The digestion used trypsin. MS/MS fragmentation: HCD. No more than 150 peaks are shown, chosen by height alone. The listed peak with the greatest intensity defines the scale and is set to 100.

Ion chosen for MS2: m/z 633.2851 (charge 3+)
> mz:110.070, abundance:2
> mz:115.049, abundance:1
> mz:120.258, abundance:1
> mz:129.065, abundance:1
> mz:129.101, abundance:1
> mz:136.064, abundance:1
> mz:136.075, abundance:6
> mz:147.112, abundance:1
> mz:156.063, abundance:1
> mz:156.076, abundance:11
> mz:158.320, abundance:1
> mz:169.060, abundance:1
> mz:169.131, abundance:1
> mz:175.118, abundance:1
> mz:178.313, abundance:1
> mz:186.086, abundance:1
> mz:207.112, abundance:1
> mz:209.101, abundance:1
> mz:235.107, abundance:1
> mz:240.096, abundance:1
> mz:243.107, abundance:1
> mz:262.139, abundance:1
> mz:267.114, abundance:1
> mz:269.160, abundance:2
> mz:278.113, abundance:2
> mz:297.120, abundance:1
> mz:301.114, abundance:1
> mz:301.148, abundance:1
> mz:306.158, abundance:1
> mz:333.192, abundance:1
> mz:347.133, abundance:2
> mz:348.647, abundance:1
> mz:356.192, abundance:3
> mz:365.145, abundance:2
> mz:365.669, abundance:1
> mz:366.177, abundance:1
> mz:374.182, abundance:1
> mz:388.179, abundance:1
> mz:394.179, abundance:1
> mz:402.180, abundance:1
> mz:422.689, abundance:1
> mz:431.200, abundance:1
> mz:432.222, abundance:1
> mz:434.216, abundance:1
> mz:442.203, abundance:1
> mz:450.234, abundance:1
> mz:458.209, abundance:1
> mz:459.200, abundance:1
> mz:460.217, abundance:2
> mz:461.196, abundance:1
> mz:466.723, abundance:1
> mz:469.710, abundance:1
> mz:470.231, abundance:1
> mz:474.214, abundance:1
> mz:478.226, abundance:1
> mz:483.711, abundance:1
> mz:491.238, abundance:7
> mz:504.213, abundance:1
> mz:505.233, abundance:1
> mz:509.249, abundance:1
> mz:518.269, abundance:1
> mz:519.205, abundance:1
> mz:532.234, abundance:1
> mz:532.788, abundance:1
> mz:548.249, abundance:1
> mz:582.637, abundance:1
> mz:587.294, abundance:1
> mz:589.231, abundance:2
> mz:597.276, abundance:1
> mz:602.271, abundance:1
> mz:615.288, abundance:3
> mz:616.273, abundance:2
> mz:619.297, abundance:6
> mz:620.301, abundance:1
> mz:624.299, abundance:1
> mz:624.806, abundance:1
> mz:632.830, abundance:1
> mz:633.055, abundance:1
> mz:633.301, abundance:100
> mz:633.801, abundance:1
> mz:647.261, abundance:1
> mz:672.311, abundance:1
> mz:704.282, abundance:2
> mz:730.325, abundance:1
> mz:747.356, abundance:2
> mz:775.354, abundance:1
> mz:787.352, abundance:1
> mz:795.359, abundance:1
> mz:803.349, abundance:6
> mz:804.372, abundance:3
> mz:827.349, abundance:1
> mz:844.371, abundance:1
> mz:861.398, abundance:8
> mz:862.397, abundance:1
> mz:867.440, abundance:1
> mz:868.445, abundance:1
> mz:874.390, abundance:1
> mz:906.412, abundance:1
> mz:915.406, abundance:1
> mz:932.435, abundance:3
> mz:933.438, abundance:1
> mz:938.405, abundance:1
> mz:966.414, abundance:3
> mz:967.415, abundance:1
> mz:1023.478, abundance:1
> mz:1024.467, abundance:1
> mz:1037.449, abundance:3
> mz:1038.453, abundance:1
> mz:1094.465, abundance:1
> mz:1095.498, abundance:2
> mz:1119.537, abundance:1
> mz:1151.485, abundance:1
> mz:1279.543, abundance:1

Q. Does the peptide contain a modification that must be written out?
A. No.

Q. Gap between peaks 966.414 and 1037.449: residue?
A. They sit 71.035 apart, and that matches alanine (A) (residue mass 71.037).

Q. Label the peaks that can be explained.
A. 110.070 immonium H, 115.049 internal GG, 129.065 internal AG, 136.075 immonium Y, 175.118 y1, 186.086 internal QG, 207.112 internal YA-CO, 209.101 y3-NH3^2+, 235.107 internal YA, 243.107 internal GGQ, 267.114 a2, 306.158 y2, 365.669 y6-NH3^2+, 374.182 y6^2+, 394.179 y7-NH3^2+, 402.180 b7^2+, 422.689 y8-NH3^2+, 431.200 y8^2+, 434.216 y3, 442.203 internal QQGQ, 458.209 y9-NH3^2+, 466.723 y9^2+, 474.214 y4-NH3, 483.711 b8^2+, 491.238 y4, 519.205 b4, 548.249 y10^2+, 602.271 y5-NH3, 619.297 y5, 620.301 y5 13C, 647.261 b5, 704.282 b6, 730.325 y6-NH3, 747.356 y6, 775.354 a7, 787.352 y7-NH3, 803.349 b7, 804.372 y7, 844.371 y8-NH3, 861.398 y8, 862.397 y8 13C, 915.406 y9-NH3, 932.435 y9, 933.438 y9 13C, 966.414 b8, 967.415 b8 13C, 1037.449 b9, 1038.453 b9 13C, 1094.465 b10, 1095.498 y10, 1151.485 b11, 1279.543 b12

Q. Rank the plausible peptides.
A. MYSHQGVYAGGQQGQMR
Estimated probability: 0.99

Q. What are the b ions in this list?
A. b4, b5, b6, b7, b8, b9, b10, b11 and b12.

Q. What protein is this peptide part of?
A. DNA helicase (RHTO0S_06e02322g, A0A061AWE4, Rhodotorula toruloides), residues 443 to 459 (not unique: other genes encoding it, 1).